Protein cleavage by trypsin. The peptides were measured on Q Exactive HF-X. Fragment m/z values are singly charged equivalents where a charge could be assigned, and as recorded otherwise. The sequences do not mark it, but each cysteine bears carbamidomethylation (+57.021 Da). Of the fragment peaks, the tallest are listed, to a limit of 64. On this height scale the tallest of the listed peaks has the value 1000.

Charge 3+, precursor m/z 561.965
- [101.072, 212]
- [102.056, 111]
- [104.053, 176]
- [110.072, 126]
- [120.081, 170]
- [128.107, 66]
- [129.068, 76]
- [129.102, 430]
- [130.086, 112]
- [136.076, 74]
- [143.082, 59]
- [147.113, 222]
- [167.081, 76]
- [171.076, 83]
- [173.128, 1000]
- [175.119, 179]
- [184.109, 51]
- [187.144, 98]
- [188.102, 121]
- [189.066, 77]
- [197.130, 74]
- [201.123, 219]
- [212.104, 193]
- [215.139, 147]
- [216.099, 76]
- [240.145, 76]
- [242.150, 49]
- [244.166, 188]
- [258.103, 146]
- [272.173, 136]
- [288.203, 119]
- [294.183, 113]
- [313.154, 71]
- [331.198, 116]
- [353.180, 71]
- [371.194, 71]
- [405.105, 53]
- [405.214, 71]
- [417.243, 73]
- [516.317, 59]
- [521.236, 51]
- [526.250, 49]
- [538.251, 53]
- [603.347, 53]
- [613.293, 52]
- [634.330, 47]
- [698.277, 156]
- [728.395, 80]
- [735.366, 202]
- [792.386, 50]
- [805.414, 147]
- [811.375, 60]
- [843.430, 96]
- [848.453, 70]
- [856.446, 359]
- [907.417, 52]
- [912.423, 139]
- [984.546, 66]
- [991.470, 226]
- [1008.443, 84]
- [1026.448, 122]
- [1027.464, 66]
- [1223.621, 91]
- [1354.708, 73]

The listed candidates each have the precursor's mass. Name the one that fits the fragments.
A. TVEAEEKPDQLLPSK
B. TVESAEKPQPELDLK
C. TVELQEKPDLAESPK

Option C. Matched b and y fragment ions: 4 for A, 3 for B and 7 for C.

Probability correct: 0.99
Assignments:
* 101.072 = imm(Q)
* 102.056 = imm(E)
* 129.102 = y1-H2O
* 130.086 = y1-NH3
* 147.113 = y1
* 173.128 = a2
* 201.123 = b2
* 244.166 = y2
* 331.198 = y3
* 371.194 = y7-H2O^2
* 526.250 = internal PDLAE
* 856.446 = y8
* 984.546 = y9
* 1223.621 = y11-H2O
* 1354.708 = y12